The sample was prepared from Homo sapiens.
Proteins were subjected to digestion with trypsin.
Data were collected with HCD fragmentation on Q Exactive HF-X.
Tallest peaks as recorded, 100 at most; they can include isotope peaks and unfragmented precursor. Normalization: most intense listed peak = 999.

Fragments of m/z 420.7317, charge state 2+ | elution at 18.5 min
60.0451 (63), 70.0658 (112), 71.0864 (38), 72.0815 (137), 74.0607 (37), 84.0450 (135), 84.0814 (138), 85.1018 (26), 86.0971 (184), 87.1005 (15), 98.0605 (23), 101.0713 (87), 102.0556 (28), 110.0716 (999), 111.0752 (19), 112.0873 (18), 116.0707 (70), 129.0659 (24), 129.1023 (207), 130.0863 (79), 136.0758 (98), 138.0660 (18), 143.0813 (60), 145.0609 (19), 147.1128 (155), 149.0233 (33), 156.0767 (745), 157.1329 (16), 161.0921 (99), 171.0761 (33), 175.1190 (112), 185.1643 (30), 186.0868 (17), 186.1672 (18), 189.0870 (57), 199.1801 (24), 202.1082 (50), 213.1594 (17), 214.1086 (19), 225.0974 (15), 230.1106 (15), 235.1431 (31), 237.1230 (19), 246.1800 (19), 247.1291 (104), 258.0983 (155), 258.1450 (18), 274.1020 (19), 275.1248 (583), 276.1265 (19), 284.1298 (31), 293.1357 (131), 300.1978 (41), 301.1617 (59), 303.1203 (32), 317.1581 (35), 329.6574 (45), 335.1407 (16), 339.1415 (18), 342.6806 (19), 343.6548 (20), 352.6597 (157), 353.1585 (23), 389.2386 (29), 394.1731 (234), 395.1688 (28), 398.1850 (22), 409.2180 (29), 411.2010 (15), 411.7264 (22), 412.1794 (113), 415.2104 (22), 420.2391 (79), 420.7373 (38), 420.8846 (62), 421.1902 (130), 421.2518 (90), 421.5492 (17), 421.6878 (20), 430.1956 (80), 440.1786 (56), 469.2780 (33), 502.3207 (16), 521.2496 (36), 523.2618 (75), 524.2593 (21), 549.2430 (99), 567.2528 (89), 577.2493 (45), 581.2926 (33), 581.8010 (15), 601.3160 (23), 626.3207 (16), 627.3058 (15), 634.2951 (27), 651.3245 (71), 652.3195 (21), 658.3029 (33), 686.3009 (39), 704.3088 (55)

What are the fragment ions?
147.1128: y1+
389.2386: y3+
502.3207: y4+
339.1415: b3+
129.1023: y1-H2O+
130.0863: y1-NH3+
258.1450: y2-H2O+
60.0451: a1+
411.7264: parent-H2O++
84.0450: imm E-H2O
84.0814: imm K-NH3
86.0971: imm L/I
102.0556: imm E
110.0716: imm H
87.1005: imm L/I M+1
111.0752: imm H M+1

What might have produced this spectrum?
{"SNHILEK": 0.90}

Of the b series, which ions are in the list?
b3.

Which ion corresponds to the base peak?
m/z 110.0716 corresponds to imm H, i.e. the immonium ion of histidine.